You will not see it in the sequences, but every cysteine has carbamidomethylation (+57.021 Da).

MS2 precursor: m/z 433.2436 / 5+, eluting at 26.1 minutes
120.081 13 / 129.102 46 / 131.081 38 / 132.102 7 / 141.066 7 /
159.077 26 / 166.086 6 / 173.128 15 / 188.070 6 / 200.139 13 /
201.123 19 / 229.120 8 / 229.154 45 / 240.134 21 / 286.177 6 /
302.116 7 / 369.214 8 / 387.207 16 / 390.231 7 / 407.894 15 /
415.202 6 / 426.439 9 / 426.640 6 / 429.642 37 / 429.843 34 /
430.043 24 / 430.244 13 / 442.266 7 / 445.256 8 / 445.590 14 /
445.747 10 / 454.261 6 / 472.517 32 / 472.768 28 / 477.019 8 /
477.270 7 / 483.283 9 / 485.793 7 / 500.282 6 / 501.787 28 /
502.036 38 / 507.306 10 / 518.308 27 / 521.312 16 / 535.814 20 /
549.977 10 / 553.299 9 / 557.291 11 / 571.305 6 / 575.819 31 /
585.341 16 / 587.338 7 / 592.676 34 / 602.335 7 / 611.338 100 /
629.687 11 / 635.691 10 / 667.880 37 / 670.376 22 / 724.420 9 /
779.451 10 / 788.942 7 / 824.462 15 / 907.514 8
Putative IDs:
* GTVEKAEIIADKQSGKKRGF - 99%
Mods: none
Formula: C94H160N28O30
Theoretical neutral mass: 2161.1855 Da
Precursor mass error: -1.8 ppm
Share of listed intensity explained: 60%
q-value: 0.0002
From protein: Heterogeneous nuclear ribonucleoprotein A0 (HNRNPA0, Q13151)
Organism: Homo sapiens
Residues the ladder does not order: G1-T2, S14-K16, K17-G19
Ions assigned:
120.081,Imm-F
131.081,a2
141.066,b2-H2O
159.077,b2
166.086,y1
173.128,TV-CO internal
200.139,KA internal
201.123,TV internal
229.120,VE internal
240.134,b3-H2O
390.231,y7^2
407.894,y11^3
429.642,precursor-H2O^5
429.843,precursor-NH3^5
430.043,precursor-NH3^5 13C
430.244,precursor-NH3^5 13C2
442.266,KAEI internal
445.256,y8-H2O^2
445.590,y12^3
445.747,y8-NH3^2
454.261,y8^2
483.283,y13^3
507.306,y4
518.308,y9^2
549.977,y15^3
575.819,y10^2
592.676,y16^3
602.335,y11-H2O^2
611.338,y11^2
635.691,y17^3
667.880,y12^2
724.420,y13^2
779.451,y7
788.942,y14^2
824.462,y15^2
907.514,y8

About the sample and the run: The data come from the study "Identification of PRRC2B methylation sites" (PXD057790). Source organism: Homo sapiens. Sample details: strain: HEK 293T; extract: chymotrypsin digest. Digested with chymotrypsin. Precursors were fragmented using HCD; instrument: Q Exactive.